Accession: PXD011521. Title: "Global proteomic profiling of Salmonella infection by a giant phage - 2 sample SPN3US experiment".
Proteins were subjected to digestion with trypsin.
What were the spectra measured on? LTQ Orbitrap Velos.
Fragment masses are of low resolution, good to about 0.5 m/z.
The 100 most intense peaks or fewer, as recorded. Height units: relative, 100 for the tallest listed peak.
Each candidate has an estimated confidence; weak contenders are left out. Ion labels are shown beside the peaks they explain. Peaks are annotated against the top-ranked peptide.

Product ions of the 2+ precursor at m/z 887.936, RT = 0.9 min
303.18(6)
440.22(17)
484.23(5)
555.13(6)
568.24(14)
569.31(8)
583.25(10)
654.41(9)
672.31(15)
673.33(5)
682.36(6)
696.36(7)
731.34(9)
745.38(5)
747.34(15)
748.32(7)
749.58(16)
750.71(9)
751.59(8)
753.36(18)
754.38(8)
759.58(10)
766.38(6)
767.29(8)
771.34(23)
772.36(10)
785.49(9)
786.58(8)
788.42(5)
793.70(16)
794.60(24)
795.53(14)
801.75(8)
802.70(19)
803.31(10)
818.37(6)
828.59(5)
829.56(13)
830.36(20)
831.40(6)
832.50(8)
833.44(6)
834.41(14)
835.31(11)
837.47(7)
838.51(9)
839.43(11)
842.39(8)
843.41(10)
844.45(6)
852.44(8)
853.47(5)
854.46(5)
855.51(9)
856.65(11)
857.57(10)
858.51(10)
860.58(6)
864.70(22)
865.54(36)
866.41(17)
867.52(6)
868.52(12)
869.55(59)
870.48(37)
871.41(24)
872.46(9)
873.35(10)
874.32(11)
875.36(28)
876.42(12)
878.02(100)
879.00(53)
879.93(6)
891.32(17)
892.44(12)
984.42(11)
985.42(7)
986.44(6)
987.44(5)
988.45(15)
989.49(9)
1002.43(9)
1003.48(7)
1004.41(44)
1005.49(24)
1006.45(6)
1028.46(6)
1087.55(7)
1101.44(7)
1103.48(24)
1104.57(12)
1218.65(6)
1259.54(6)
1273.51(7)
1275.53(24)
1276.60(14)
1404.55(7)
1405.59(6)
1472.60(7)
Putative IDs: no peptide assigned